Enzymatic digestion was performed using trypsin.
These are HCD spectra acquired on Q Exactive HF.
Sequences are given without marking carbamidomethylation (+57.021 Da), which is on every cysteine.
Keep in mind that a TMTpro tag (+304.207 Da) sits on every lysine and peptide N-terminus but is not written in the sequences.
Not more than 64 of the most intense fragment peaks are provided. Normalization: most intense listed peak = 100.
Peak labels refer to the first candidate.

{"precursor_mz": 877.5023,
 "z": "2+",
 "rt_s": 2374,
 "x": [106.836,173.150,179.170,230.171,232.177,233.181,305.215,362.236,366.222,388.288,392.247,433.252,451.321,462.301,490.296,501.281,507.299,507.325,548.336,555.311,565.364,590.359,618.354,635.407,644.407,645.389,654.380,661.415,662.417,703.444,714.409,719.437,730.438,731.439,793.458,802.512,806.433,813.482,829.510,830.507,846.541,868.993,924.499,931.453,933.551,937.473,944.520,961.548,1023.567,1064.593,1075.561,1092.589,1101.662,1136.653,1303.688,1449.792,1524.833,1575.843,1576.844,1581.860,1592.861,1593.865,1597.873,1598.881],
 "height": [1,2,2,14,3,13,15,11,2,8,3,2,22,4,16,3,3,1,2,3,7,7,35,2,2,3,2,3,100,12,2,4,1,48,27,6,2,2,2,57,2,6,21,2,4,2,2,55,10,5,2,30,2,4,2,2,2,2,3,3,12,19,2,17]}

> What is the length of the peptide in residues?
It has 10 residues.

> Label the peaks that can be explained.
451.32: y(1), 565.36: y(2), 662.42: y(3), 793.46: y(4), 924.50: y(5), 1023.57: y(6), 1136.65: y(7), 362.24: b(1), 490.30: b(2), 618.35: b(3), 731.44: b(4), 830.51: b(5), 961.55: b(6), 1092.59: b(7), 1303.69: b(9), 548.34: y(2)-NH3, 644.41: y(3)-H2O, 645.39: y(3)-NH3, 714.41: b(4)-NH3, 813.48: b(5)-NH3, 944.52: b(6)-NH3, 1075.56: b(7)-NH3, 462.30: a(2), 590.36: a(3), 703.44: a(4), 802.51: a(5), 933.55: a(6), 1064.59: a(7), 868.99: prec-NH3++, 305.22: cleaved tag

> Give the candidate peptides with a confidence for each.
GQQLVMMPNK
How sure: 99%